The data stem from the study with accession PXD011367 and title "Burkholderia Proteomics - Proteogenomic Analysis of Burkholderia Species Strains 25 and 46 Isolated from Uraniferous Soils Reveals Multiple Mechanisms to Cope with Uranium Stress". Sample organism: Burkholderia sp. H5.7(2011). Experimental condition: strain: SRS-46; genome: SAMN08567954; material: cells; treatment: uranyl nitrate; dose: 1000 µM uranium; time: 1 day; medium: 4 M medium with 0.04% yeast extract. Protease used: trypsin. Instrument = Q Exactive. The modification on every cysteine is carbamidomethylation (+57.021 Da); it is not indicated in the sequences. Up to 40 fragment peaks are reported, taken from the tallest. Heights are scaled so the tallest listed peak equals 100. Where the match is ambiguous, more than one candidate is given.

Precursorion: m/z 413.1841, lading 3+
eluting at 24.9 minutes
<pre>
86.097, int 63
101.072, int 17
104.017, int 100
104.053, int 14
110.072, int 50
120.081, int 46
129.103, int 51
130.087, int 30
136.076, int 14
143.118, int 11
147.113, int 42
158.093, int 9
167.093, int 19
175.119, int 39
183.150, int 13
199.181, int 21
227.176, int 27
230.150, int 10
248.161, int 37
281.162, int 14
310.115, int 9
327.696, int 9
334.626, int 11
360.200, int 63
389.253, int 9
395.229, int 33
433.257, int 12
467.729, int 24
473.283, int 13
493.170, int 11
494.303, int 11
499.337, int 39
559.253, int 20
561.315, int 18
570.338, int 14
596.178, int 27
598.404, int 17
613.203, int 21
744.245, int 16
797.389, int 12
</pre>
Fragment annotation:
mz,ion
147.113,y1 +K
248.161,y2 +T
395.229,y3 +F
494.303,y4 +V
797.389,y7 +GDM
467.729,y8++ +H
613.203,b5
744.245,b6 +M
129.103,y1-H2O
130.087,y1-NH3
230.150,y2-H2O
310.115,internal-HGD
104.053,immonium M
110.072,immonium H
120.081,immonium F
Ranked matches:
1. CE(me)HGDMVFTK 90%
Mods: methylation on E2
Calculated mass: 1236.5267 Da
Precursor mass error: +3.0 ppm
From protein: Type VI secretion system tube protein Hcp (hcp, A0A106IEA9)
Location: 54-63